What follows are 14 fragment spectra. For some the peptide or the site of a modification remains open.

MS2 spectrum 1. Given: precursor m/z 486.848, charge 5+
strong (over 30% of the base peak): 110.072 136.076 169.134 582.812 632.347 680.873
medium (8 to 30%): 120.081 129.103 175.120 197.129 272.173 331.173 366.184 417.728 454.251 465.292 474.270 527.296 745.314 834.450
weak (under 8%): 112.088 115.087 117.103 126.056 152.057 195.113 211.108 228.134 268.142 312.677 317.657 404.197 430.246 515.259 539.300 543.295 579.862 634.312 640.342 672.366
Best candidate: none found

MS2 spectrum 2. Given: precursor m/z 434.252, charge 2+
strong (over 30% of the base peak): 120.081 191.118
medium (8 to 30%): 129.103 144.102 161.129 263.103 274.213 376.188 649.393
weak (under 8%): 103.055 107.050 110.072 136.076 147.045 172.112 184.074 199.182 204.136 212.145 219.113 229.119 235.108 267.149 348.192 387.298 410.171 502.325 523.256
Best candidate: not identified

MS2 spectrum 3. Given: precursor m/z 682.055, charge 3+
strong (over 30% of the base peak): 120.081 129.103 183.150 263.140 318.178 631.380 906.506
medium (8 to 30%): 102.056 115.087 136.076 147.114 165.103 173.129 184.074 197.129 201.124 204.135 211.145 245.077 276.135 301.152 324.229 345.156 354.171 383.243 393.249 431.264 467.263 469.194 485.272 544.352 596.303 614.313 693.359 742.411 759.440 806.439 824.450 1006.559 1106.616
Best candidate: ENKLEPILSIFQSLLNGK via the M+1 peak, probability 99%
Matched intensity: 79%
Peak identities: 102.06 is a1; 120.08 is imm. F; 129.10 is y1-H2O; 147.11 is y1; 173.13 is internal-LS-CO; 183.15 is internal-PI-CO; 201.12 is internal-LS; 204.14 is y2; 211.15 is internal-PI; 276.14 is internal-FQ; 301.15 is y3-NH3; 318.18 is y3; 324.23 is internal-PIL; 354.17 is b3-H2O; 431.26 is y4; 467.26 is b4-H2O; 485.27 is b4; 544.35 is y5; 596.30 is b5-H2O; 614.31 is b5; 631.38 is y6; 693.36 is b6-H2O; 742.41 is y7-NH3; 759.44 is y7; 806.44 is b7-H2O; 824.45 is b7; 906.51 is y8; 1006.56 is b9-H2O; 1106.62 is y10

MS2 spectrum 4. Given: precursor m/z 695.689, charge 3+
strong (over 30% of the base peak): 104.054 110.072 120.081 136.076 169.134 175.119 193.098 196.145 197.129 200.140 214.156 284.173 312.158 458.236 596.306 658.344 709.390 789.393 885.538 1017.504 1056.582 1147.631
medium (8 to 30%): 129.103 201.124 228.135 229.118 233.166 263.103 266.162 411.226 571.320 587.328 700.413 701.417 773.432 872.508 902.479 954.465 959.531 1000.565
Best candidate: IPVDVNAMNIDLMSISSHK via the M+1 peak, probability 98%
Matched intensity: 41%
Peak identities: 104.05 is imm. M; 110.07 is imm. H; 129.10 is y1-H2O; 266.16 is y2-H2O; 284.17 is y2; 312.16 is internal-PVD; 411.23 is internal-PVDV; 458.24 is y4; 571.32 is y5; 596.31 is internal-PVDVNA; 658.34 is y6; 709.39 is b7; 789.39 is y7; 902.48 is y8; 954.47 is b9; 1017.50 is y9

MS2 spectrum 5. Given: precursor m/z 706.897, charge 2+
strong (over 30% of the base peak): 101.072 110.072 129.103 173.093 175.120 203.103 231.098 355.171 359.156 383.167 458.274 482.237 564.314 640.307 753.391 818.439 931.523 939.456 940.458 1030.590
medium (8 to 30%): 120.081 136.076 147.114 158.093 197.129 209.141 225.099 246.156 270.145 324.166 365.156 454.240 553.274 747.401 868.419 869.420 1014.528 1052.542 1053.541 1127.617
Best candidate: TAIPDAAIESIRR, probability 75%
Peak identities: 158.09 is y1-NH3; 173.09 is b2; 175.12 is y1; 458.27 is y8++; 564.31 is y10++; 1127.62 is y10

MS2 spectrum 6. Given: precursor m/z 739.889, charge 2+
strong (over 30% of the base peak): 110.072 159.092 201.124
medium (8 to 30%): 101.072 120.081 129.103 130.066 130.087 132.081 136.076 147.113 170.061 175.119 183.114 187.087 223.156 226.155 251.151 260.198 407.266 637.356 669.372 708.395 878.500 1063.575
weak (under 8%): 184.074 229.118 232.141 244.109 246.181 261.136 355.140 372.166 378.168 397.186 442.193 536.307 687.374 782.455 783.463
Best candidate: EVWGQGIATEFLK via the M+1 peak, probability 99%
Matched intensity: 59%
Peak identities: 101.07 is imm. Q; 120.08 is imm. F; 129.10 is y1-H2O; 130.09 is y1-NH3; 147.11 is y1; 159.09 is imm. W; 201.12 is a2; 229.12 is b2; 244.11 is internal-WG; 260.20 is y2; 372.17 is internal-WGQ; 378.17 is internal-TEF; 397.19 is b3-H2O; 407.27 is y3; 536.31 is y4; 637.36 is y5; 708.40 is y6; 878.50 is y8; 1063.58 is y10

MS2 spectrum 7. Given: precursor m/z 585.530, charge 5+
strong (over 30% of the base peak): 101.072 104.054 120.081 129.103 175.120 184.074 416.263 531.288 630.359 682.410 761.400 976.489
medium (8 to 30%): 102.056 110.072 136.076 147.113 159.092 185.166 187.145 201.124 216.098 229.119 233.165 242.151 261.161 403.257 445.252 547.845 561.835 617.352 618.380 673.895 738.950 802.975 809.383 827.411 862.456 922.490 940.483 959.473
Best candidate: KIERPAKGEILQLQQTINTMVDQLR via the M+1 peak, probability 95%
Matched intensity: 57%
Peak identities: 101.07 is imm. Q; 102.06 is imm. E; 104.05 is imm. M; 175.12 is y1; 216.10 is internal-NT; 242.15 is internal-LQ; 403.26 is b7-H2O++; 416.26 is y3; 531.29 is y4; 561.84 is b10++; 618.38 is b11++; 630.36 is y5; 673.90 is b12-NH3++; 682.41 is b12++; 738.95 is b13++; 761.40 is y6; 802.98 is b14++; 862.46 is y7; 959.47 is y8-NH3; 976.49 is y8

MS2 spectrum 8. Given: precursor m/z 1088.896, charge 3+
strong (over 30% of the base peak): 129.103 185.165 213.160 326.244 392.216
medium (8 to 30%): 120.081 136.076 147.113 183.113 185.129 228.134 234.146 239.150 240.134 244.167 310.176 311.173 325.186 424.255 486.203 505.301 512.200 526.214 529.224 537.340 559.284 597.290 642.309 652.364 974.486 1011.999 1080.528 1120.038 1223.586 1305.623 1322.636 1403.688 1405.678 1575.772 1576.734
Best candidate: VILAGTVNGTVTDVGYKPELFDRDEEQAVK via the M+1 peak, probability 85%
Matched intensity: 55%
Peak identities: 120.08 is imm. F; 129.10 is y1-H2O; 136.08 is imm. Y; 147.11 is y1; 185.13 is internal-LA; 185.17 is a2; 213.16 is b2; 326.24 is b3; 537.34 is b6-H2O; 974.49 is y8; 1012.00 is y17++; 1120.04 is y19++; 1305.62 is y23++; 1405.68 is y25++; 1575.77 is y13

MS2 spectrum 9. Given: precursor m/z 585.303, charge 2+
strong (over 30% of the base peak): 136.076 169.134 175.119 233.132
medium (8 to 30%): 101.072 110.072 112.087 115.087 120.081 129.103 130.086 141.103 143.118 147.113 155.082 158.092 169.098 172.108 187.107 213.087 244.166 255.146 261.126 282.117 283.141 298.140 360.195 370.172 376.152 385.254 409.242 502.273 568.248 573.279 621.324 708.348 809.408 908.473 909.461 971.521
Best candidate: M(ox)IVTSPDYVK via the M+1 peak, probability 99%
Matched intensity: 43%
Peak identities: 129.10 is y1-H2O; 130.09 is y1-NH3; 136.08 is imm. Y; 147.11 is y1; 233.13 is a2; 261.13 is b2; 360.20 is b3; 376.15 is internal-PDY; 409.24 is y3; 502.27 is y9-H2O++; 621.32 is y5; 708.35 is y6; 809.41 is y7; 908.47 is y8

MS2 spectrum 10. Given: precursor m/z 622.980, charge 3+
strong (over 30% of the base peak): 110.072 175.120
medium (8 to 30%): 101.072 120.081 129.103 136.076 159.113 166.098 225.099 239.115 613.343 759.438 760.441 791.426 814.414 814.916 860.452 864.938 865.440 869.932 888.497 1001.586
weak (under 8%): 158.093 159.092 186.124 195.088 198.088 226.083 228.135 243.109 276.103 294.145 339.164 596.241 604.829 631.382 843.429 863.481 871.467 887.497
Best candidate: HTGFQANYRPQMFIR via the M+1 peak, probability 85%
Matched intensity: 53%
Peak identities: 101.07 is imm. Q; 110.07 is imm. H; 120.08 is imm. F; 136.08 is imm. Y; 158.09 is y1-NH3; 175.12 is y1; 239.12 is b2; 791.43 is y6; 814.41 is y13++; 814.92 is y13++ iso1; 864.94 is y14++; 865.44 is y14++ iso1

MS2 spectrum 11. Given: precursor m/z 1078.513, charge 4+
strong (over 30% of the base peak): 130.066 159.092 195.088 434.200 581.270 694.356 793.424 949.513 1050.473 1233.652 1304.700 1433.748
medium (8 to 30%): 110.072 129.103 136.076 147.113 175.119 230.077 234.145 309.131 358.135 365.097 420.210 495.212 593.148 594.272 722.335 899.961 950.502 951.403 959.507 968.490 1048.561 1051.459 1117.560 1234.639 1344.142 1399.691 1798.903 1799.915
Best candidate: GHNWVQNDVWTAVDGYTMGQLHPSSKPNASALQNALDASK via the M+3 peak, probability 70% or GHNWVQNDVWTAVDGYTMGQ(deam)LHPSSKPNASALQNALDASK via the M+2 peak, probability 15%
Either deamidation, or the instrument picked a heavier isotope.
Peak identities for the first candidate: 110.07 is imm. H; 129.10 is y1-H2O; 136.08 is imm. Y; 147.11 is y1; 159.09 is imm. W; 195.09 is b2; 230.08 is internal-ND; 234.15 is y2; 309.13 is b3; 358.14 is internal-QND; 420.21 is y4; 495.21 is b4; 594.27 is b5; 722.34 is b6; 899.96 is y18++; 951.40 is b8; 959.51 is y9; 968.49 is y19++; 1050.47 is b9; 1117.56 is y22++; 1399.69 is y14; 1798.90 is y18; 1799.92 is y18 iso1

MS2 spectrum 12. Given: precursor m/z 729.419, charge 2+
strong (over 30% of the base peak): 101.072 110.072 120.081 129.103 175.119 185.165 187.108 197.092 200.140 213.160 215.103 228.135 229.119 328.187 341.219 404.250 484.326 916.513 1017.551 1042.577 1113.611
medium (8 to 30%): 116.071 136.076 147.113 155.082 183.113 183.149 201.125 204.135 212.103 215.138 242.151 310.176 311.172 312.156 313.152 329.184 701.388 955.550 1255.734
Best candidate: VIQVTPNTSISLGK via the M+1 peak, probability 99%
Matched intensity: 44%
Peak identities: 101.07 is imm. Q; 129.10 is y1-H2O; 147.11 is y1; 185.17 is a2; 187.11 is y2-NH3; 204.14 is y2; 213.16 is b2; 311.17 is internal-QVT-H2O; 313.15 is internal-TPN; 329.18 is internal-QVT; 341.22 is b3; 404.25 is y4; 916.51 is y9; 1017.55 is y10

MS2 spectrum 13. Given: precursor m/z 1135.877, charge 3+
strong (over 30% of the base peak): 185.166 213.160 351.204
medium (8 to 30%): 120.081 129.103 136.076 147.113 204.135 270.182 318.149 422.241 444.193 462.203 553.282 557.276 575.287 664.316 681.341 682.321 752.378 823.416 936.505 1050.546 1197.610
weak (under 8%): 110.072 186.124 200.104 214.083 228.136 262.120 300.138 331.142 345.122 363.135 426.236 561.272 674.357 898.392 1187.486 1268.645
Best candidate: VIGSSMVITDGATHVTDSSDYAFNLAAQMAFGK via the M+1 peak, probability 99%
Matched intensity: 88%
Peak identities: 110.07 is imm. H; 120.08 is imm. F; 129.10 is y1-H2O; 136.08 is imm. Y; 147.11 is y1; 185.17 is a2; 186.12 is y2-H2O; 200.10 is internal-AQ; 204.14 is y2; 213.16 is b2; 228.14 is internal-NL; 262.12 is internal-FN; 270.18 is b3; 300.14 is internal-SMV-H2O; 318.15 is internal-SMV; 331.14 is internal-AQM; 351.20 is y3; 363.14 is internal-GSSM; 422.24 is y4; 426.24 is b5-H2O; 553.28 is y5; 557.28 is b6-H2O; 575.29 is b6; 664.32 is y6-NH3; 674.36 is b7; 681.34 is y6; 752.38 is y7; 823.42 is y8; 936.51 is y9; 1050.55 is y10; 1197.61 is y11; 1268.65 is y12

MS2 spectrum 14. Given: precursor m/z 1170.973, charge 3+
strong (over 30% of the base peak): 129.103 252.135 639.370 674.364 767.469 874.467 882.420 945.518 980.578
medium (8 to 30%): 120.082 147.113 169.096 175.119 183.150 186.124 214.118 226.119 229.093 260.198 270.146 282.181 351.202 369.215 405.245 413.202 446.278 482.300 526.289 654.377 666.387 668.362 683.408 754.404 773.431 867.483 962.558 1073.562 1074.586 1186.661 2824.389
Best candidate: NVKPSIDLLPATVLADSTFLNNLQATVNNWIK via the M+1 peak, probability 75% or NVKPSIDLLPATVLADSTFLNN(deam)LQATVNNWIK, probability 10% or NVKPSIDLLPATVLADSTFLN(deam)NLQATVNNWIK, probability 5%
Either deamidation, or the instrument picked a heavier isotope.
Peak identities for the first candidate: 120.08 is imm. F; 129.10 is y1-H2O; 147.11 is y1; 169.10 is internal-PA; 186.12 is a2; 214.12 is b2; 229.09 is internal-NN; 252.14 is internal-PAT-H2O; 260.20 is y2; 270.15 is internal-PAT; 282.18 is internal-LPA; 369.22 is internal-PATV; 413.20 is internal-PSID; 446.28 is y3; 482.30 is internal-PATVL; 526.29 is b5; 639.37 is b6; 666.39 is b13-NH3++; 674.36 is y5; 754.40 is b7; 773.43 is y6; 867.48 is b8; 874.47 is y7; 945.52 is y8; 962.56 is b9-H2O; 980.58 is b9; 1073.56 is y9; 1186.66 is y10

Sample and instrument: Sample from Neurospora crassa. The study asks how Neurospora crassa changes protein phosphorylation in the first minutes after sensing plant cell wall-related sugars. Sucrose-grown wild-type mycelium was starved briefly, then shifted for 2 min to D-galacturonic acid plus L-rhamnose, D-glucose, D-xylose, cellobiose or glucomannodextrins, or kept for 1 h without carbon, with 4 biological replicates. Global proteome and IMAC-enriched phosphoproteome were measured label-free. The digesting enzyme was trypsin. MS/MS acquired on Q Exactive.